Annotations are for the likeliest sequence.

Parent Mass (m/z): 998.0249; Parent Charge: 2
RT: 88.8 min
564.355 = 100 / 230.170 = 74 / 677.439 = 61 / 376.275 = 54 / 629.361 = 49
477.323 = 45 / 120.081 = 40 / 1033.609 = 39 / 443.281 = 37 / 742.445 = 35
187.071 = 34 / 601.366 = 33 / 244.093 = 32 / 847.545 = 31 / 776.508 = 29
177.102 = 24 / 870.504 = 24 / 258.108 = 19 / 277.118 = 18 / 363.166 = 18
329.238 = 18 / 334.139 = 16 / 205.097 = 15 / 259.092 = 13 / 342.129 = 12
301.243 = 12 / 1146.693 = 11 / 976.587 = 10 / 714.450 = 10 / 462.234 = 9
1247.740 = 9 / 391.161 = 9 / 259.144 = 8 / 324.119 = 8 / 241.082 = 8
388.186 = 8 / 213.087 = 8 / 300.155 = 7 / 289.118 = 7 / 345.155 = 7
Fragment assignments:
mz,ion
564.36,y3
230.17,cleaved tag
677.44,y4
376.28,y1
477.32,y2
120.08,imm. F
1033.61,y8
187.07,int GE
244.09,int GEG
847.55,y6
776.51,y5
177.10,int GF-CO
258.11,int GEA
277.12,int FE
334.14,int EGF
205.10,int GF
259.09,int EE
1146.69,y9
976.59,y7
1247.74,y10
391.16,int GEGF
241.08,int EE-H2O
300.16,int LGE
Top hit: VGEGFEETLGEAVISTK[+229.1629]
Conf.: medium
Runners-up: VGEGFEETLGEAVLSTK[+229.1629] - very low
Observed mass: 1994.035 Da

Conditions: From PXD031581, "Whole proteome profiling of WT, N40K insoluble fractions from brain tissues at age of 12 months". The sample derives from Mus musculus. Hippocampus extracted with RIPA; insoluble pellet in 8 M urea/2% SDS, in-gel digestion, TMT labeling, basic pH RP-HPLC into 80 fractions, 2.5 h C18 nanoLC gradient, Q Exactive HF data-dependent MS/MS. Conditions of this sample: run type: fraction series; material: hippocampus; time: 12 months of age; extract: RIPA-insoluble fraction (8 M urea, 2% SDS); tmt mix: wild type and N40K transgenic; fraction: 29. Digestion: trypsin. Instrument = Q Exactive HF; fragmentation = HCD.